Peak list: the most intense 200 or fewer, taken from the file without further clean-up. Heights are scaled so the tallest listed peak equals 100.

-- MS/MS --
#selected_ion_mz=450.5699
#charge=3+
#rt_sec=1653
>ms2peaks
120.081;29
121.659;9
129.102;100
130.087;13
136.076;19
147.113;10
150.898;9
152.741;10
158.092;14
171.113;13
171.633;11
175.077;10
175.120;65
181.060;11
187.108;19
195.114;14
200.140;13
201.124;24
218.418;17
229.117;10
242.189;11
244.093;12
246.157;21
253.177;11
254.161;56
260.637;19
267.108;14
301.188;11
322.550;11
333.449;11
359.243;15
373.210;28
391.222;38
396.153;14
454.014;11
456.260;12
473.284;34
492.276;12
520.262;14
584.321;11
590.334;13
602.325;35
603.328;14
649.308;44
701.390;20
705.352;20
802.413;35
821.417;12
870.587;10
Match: RPHEEVENIAR (99%)
Formula: C56H92N20O19
Observed mass: 1348.688 Da
Order not fixed by the main ion series: R1-P2
Ions assigned: y1+ at 175.120, y2+ at 246.157, y3+ at 359.243, y4+ at 473.284, y5+ at 602.325, y6+ at 701.390, b2+ at 254.161, b3+ at 391.222, b4+ at 520.262, b4++ at 260.637, b5+ at 649.308, y1-NH3+ at 158.092, y4-NH3+ at 456.260, y5-H2O+ at 584.321, b3-H2O+ at 373.210, b3-H2O++ at 187.108, internal EV-CO at 201.124, internal EV at 229.117, internal EN at 244.093, internal HE at 267.108, internal HEE at 396.153, y5+ isotope at 603.328

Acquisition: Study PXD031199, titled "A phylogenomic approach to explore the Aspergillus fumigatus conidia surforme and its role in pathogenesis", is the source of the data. Sample conditions: material: conidial surface peptides (trypsin shaving); medium: potato dextrose agar. Enzymatic digestion was performed using trypsin. Instrument: Q Exactive HF.